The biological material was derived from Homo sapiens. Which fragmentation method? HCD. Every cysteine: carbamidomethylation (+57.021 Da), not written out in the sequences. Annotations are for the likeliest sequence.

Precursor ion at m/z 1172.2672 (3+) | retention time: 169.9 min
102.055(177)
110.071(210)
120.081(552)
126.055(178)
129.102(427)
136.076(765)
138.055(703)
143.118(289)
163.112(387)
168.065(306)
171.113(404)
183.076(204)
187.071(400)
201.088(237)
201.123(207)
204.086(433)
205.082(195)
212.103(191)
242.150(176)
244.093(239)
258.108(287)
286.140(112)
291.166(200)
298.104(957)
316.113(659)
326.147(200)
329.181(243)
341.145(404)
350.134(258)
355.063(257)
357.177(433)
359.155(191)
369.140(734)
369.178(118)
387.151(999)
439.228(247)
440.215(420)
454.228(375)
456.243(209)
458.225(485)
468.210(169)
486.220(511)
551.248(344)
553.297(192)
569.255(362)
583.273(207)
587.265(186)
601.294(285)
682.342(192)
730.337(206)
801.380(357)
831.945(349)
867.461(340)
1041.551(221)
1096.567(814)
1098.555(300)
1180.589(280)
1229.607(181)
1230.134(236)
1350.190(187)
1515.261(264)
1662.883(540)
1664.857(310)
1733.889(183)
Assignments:
ion	m/z
a1+	102.06
immonium F	120.08
y1-H2O+	129.10
immonium Y	136.08
int AV-CO	143.12
int AV	171.11
b2-H2O+	183.08
int AD	187.07
b2+	201.09
int VT	201.12
int PN	212.10
int AGL	242.15
int DAG	244.09
int ADA	258.11
int DAV	286.14
y3+	291.17
b3-H2O+	298.10
b3+	316.11
int PNN	326.15
int YDA	350.13
int ADAV	357.18
a4+	359.16
b4-H2O+	369.14
b4+	387.15
int PNNL	439.23
y4+	454.23
a5+	458.23
b5-H2O+	468.21
b5+	486.22
b6-H2O+	569.26
b6+	587.27
y5+	601.29
b7-H2O+	682.34
y6+	730.34
y7+	801.38
y15++	831.95
y16++	867.46
y10+	1096.57
y20++	1098.56
y25++	1350.19
y15+	1662.88
What it could be:
* EADAVTLDAGLVYDAYLAPNNLKPVVAEFYGSK isolated at M+1 (highly likely)
Mods: none
Elemental formula: C161H245N37O51
Calculated monoisotopic mass: 3512.7715 Da
Intensity explained: 70%
Backbone bonds with an ion: 15 of 32
Source protein: Serotransferrin (TF, P02787)
Species: Homo sapiens
Neutral mass: 3513.780 Da (M+1 peak)